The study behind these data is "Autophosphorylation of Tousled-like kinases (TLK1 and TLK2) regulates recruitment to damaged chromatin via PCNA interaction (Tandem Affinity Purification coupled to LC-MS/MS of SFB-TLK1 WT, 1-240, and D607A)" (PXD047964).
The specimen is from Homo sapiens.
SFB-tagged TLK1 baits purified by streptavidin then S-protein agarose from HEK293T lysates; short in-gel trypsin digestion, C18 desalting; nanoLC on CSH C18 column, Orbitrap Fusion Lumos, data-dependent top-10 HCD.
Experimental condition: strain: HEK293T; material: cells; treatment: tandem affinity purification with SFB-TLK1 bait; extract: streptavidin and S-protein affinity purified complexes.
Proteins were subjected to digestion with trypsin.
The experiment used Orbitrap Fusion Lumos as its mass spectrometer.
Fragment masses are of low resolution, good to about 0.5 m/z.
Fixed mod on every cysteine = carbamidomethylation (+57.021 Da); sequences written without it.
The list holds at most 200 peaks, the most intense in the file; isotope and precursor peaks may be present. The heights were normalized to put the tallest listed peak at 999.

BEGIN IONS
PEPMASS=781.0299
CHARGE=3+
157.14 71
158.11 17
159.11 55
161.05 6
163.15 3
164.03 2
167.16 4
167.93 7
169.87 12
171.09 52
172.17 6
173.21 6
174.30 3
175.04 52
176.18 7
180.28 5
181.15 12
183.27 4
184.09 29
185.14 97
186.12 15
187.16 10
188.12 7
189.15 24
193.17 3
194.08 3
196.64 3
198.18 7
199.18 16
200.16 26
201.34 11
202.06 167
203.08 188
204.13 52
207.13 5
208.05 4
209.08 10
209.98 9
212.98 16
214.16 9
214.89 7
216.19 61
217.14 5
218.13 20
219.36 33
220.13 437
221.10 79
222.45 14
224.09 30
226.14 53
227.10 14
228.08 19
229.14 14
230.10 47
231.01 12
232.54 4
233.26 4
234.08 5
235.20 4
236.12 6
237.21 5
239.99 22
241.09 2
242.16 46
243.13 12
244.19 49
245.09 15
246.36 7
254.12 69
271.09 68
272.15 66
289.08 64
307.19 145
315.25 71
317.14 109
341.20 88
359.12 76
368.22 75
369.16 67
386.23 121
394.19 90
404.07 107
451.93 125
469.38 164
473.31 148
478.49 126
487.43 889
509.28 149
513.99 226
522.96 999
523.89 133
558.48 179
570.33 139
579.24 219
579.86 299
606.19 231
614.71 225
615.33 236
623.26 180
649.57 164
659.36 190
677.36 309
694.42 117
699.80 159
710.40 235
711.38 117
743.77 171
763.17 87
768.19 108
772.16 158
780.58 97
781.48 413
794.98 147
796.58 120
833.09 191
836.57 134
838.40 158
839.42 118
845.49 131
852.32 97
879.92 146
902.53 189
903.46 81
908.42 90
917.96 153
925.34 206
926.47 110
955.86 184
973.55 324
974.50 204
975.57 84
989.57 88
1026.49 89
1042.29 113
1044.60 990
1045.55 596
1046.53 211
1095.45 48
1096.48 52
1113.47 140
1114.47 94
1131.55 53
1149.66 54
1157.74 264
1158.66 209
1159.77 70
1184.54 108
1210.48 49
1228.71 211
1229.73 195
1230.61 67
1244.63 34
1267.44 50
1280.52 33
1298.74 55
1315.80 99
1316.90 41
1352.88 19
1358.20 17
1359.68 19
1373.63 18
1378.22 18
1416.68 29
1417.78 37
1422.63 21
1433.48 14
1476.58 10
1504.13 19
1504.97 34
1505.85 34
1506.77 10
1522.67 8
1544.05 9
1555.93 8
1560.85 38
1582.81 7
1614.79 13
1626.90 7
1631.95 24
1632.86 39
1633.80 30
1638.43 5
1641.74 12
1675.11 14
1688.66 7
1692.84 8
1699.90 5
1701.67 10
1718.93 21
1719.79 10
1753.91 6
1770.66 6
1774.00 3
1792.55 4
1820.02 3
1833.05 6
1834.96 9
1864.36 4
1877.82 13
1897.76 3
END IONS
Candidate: KSVSTSSPAGAAIASTSGASNN(deam)SSSN, probability 75% or KSVSTSSPAGAAIASTSGASN(deam)NSSSN, probability 25%
Explained peaks (top candidate): 202.06 [y2-H2O or b4^2] | 203.08 [y2-NH3] | 216.19 [b2] | 220.13 [y2] | 289.08 [y3-H2O] | 307.19 [y3] | 315.25 [b3] | 394.19 [y4] | 451.93 [b10^2] | 487.43 [b11^2] | 509.28 [y5] | 522.96 [b12^2] | 570.33 [b13-H2O^2] | 579.24 [b13^2] | 615.33 [b14^2] | 623.26 [y6] | 659.36 [b7-H2O] | 677.36 [b7] | 710.40 [y7] | 711.38 [y7+i] | 772.16 [b18-H2O^2] | 838.40 [y9] | 845.49 [b9] | 902.53 [b10] | 903.46 [b10+i] | 925.34 [y10] | 926.47 [y10+i] | 973.55 [b11] | 1026.49 [y11] | 1044.60 [b12] | 1045.55 [b12+i] | 1095.45 [y12-H2O] | 1113.47 [y12] | 1114.47 [y12+i] | 1157.74 [b13] | 1158.66 [b13+i] | 1184.54 [y13] | 1228.71 [b14] | 1229.73 [b14+i] | 1298.74 [b15-NH3] | 1315.80 [b15] | 1316.90 [b15+i] | 1416.68 [b16] | 1422.63 [y16-NH3] | 1560.85 [b18] | 1631.95 [b19] | 1718.93 [b20] | 1719.79 [b20+i]